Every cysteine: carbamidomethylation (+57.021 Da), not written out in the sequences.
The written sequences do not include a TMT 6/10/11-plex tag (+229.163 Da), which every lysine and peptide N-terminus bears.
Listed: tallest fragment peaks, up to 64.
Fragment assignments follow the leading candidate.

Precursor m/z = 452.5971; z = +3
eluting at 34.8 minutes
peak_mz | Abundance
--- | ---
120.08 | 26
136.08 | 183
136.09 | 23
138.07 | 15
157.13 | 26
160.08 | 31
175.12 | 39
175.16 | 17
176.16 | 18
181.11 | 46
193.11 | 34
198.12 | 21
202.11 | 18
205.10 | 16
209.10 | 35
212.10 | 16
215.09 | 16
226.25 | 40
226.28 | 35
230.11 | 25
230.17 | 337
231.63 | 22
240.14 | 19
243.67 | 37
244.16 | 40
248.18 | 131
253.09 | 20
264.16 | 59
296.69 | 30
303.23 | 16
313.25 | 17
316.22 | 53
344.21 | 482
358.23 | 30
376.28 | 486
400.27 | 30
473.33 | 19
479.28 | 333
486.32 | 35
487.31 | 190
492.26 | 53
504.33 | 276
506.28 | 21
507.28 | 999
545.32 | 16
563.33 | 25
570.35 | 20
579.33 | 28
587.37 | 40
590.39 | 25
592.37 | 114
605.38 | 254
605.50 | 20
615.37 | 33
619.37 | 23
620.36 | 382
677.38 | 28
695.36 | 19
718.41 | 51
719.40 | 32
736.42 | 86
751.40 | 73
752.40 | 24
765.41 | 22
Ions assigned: [(136.08, "Imm-Y"), (212.10, "internal TQ-H2O"), (230.11, "internal TQ"), (230.17, "cleaved tag"), (244.16, "y2-NH3++"), (316.22, "a1"), (344.21, "b1"), (376.28, "y1"), (479.28, "a2"), (486.32, "y2-H2O"), (487.31, "y2-NH3"), (504.33, "y2"), (507.28, "b2"), (587.37, "y3-H2O"), (592.37, "a3"), (605.38, "y3"), (620.36, "b3"), (718.41, "y4-H2O"), (736.42, "y4"), (751.40, "b4")]
Matches:
  NYIMTQK: 99%
Formula: C55[13C]8H104N12[15N]2O16S | Calculated monoisotopic mass: 1354.7685 Da | Precursor error: +0.7 ppm | Share of listed intensity explained: 78% | Bond coverage: 6 of 6 | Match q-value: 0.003 | Neutral mass: 1354.769 Da

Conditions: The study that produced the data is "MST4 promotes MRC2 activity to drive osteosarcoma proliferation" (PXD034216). Organism: Homo sapiens. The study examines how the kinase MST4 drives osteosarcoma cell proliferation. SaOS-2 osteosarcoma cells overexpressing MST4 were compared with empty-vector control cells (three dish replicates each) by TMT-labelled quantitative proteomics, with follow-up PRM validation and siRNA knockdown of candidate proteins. The sample: strain: SaOS-2; material: osteosarcoma cells; tmt mix: MST4 overexpression and empty vector control, three replicates each. Proteins were cut into peptides with trypsin. Run on Orbitrap Fusion, fragmented with HCD.